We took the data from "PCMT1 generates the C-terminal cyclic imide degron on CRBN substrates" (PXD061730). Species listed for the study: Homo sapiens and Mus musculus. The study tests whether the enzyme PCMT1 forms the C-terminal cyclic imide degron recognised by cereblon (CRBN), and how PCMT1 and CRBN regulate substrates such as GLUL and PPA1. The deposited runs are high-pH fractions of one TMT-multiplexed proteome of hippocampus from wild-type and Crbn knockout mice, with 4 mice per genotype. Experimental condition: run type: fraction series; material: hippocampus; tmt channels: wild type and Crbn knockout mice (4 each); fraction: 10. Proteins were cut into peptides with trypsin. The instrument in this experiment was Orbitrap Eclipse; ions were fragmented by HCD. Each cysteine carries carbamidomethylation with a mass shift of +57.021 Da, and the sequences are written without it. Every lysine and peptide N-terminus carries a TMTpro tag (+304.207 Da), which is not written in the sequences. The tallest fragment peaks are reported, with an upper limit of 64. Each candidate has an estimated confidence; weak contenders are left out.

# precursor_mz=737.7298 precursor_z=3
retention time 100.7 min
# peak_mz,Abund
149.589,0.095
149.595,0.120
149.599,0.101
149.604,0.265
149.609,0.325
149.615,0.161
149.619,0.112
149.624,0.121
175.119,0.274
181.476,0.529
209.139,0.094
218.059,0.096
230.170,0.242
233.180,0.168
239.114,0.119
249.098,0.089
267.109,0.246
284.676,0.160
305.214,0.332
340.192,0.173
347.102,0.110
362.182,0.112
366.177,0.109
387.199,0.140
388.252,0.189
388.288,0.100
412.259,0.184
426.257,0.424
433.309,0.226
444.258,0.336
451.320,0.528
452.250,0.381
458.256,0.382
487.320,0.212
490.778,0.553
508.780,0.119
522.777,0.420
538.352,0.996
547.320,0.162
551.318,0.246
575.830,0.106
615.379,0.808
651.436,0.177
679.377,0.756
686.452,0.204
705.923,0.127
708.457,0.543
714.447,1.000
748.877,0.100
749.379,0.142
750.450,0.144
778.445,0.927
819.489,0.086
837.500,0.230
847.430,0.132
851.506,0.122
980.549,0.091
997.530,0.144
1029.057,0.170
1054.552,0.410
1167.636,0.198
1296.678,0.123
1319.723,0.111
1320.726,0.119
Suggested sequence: M(ox)VQVHELGCEGISK
ID confidence: 0.99
Modifications: oxidation on M1 | Formula: C82[13C]14H161N21[15N]4O29S2 | Monoisotopic mass: 2210.1685 Da | Precursor error: -0.4 ppm | Matched intensity: 58% | Backbone bonds with an ion: 13 of 13 | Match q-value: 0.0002 | Order not shown by the fragments: none
Explained peaks: [(305.214, "whole tag"), (347.102, "int. GCE"), (366.177, "int. VHE"), (433.309, "y1-18"), (451.320, "y1"), (452.250, "b1"), (458.256, "b5^2+"), (487.320, "b2-64"), (522.777, "b6^2+"), (538.352, "y2"), (551.318, "b2"), (615.379, "b3-64"), (651.436, "y3"), (679.377, "b3"), (708.457, "y4"), (714.447, "b4-64"), (750.450, "a4"), (778.445, "b4"), (819.489, "y5-18"), (837.500, "y5"), (851.506, "b5-64"), (980.549, "b6-64"), (997.530, "y6"), (1054.552, "y7"), (1167.636, "y8"), (1296.678, "y9")]